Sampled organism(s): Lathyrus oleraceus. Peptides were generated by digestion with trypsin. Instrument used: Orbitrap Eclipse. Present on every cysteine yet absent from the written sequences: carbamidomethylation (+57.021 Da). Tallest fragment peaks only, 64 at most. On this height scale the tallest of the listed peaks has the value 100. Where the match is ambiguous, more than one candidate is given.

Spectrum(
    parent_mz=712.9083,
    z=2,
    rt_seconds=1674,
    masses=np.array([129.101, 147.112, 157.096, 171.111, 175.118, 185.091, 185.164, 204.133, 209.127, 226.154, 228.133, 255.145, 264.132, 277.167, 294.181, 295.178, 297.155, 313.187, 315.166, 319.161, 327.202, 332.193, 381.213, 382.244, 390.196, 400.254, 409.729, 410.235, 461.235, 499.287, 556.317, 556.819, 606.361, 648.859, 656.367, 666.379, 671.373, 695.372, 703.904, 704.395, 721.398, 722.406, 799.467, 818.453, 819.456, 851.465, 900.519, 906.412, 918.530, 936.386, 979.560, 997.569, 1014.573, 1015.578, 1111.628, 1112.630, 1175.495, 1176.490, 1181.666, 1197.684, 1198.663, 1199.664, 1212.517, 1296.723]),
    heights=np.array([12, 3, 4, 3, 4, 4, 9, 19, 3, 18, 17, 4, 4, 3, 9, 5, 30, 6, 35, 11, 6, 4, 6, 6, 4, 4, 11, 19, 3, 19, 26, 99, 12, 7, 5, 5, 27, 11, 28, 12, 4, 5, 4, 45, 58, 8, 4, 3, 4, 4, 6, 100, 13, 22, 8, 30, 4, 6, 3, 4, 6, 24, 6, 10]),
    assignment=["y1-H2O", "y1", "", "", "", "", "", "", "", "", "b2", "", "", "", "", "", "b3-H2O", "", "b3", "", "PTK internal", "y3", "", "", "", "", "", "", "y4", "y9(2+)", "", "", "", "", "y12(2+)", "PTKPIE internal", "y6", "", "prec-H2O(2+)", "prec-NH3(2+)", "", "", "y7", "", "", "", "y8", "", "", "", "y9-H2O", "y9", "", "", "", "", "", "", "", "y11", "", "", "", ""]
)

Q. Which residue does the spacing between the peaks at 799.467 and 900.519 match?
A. Difference 101.052, in line with threonine (T) (residue mass 101.048).

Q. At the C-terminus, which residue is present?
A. That is lysine (K).

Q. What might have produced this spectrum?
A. INSIPTKPIEGQK
Confidence: 99%
Probable second peptide in the scan: KPSPPVPPPSPAPR, charge 2, m/z 712.41; its peaks: y1 175.118, b2 226.154, b3 313.187, b6 606.361, y7 721.398, y8 818.453, y10 1014.573, y11 1111.628, y12 1198.663